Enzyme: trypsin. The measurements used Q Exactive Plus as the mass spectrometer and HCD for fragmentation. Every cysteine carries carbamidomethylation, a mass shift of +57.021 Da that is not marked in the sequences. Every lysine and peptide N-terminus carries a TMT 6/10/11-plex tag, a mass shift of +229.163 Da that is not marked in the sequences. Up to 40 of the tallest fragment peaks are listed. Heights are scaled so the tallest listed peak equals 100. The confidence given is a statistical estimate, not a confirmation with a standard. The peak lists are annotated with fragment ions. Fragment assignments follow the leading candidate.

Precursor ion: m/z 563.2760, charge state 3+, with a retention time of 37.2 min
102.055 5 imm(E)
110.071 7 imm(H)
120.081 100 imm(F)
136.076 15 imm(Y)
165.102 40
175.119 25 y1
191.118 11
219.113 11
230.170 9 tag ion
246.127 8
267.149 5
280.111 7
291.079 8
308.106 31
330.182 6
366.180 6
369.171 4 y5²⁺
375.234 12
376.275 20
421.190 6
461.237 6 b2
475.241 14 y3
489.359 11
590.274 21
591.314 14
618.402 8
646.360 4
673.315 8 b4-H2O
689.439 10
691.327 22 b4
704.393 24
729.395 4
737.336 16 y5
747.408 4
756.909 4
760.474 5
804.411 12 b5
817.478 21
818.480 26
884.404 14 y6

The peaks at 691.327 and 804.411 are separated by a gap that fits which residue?
The spacing comes out at 113.084. That corresponds to leucine or isoleucine (L/I), residue mass 113.084.

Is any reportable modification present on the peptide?
No.

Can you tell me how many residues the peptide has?
It has 11 residues.

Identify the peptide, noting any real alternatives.
1. CAETLFFDYHR: 0.99

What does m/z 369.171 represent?
The signal at m/z 369.171 corresponds to y5²⁺, namely the last 5 residues (FDYHR), charge 2+.